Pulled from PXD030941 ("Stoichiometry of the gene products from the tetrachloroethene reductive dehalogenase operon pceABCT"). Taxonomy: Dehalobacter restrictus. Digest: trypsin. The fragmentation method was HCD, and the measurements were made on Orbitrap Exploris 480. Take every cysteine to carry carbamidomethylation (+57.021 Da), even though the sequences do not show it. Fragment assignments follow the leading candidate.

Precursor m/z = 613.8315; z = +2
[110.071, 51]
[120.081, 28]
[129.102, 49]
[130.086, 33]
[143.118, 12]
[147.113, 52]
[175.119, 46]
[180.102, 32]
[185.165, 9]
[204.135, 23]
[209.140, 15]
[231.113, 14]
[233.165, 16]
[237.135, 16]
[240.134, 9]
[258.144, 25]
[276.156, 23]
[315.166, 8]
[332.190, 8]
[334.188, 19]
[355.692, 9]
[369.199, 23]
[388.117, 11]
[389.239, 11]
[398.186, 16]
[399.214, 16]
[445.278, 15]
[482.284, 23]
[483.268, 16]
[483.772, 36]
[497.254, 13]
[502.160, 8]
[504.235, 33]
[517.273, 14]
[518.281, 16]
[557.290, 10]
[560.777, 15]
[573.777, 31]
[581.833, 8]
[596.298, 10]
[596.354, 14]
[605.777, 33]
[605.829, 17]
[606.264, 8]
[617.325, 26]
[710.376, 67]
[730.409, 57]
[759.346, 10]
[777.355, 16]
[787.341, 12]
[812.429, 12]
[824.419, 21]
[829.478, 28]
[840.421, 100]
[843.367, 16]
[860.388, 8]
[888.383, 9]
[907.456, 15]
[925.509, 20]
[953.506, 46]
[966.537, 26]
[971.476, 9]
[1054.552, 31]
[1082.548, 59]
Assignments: y1 +K = 147.113; y2 +G = 204.135; y3 +Q = 332.190; y4 +L = 445.278; y6 +GD = 617.325; y7 +I = 730.409; y8 +V = 829.478; y9 +H = 966.537; y9 2+ = 483.772; y10 2+ +M(+15.99) = 557.290; b3 +IM(+15.99)H = 398.186; b4 +V = 497.254; b6 2+ +IG = 334.188; y1-H2O = 129.102; y1-NH3 = 130.086; y3-NH3 = 315.166; precursor-CH4SO 2+ = 581.833; H immonium = 110.071
Match: IM(+15.99)HVIGDLQGK [near certain, 99%]
Molecular formula: C53H91N15O16S | Theoretical neutral mass: 1225.6489 Da | Matched intensity: 32% | Bond coverage: 10 of 10 | Source protein: Ribose-phosphate pyrophosphokinase (prs, A0A857DGK9) | Measured neutral mass: 1225.648 Da | Order not shown by the fragments: none
Probably co-isolated: RTPQLDELEK (2+, m/z 614.83): y2 = 276.156; y3 = 389.239; b4 = 483.268; y4 = 518.281; b5 = 596.354; b7 = 840.421; b8 = 953.506; b9 = 1082.548